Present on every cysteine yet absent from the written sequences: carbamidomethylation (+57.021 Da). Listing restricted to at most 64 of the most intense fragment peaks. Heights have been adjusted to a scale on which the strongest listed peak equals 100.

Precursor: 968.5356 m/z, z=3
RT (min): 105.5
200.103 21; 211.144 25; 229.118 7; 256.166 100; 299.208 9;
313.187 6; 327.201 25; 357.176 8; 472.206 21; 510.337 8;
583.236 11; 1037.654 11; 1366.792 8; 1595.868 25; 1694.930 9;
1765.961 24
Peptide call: AALAQGADLDIVAVNDLTDNKTLAHLLK, highly likely
PTMs: none; Calculated mass: 2902.5764 Da; Mass error: +3.0 ppm; Explained intensity: 82%; Cleavages seen: 8 of 27; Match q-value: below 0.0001; Precursor neutral mass: 2902.585 Da; Residues the ladder does not order: A1-L3, Q5-V12, N15-D16, L17-D19, N20-A24, H25-K28
Assignments: 256.166 [b3], 1595.868 [y14], 327.201 [b4], 1765.961 [y16], 200.103 [internal AQ], 1037.654 [y9], 299.208 [a4], 1694.930 [y15], 357.176 [internal GADL], 1366.792 [y12], 510.337 [y4], 229.118 [internal DL], 313.187 [internal LAQ]

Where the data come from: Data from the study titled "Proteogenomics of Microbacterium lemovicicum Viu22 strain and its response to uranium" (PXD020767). Organism of origin: Microbacterium sp. LEw-1055. Sample conditions: strain: Viu22. The protease used was trypsin. Acquired on Q Exactive HF.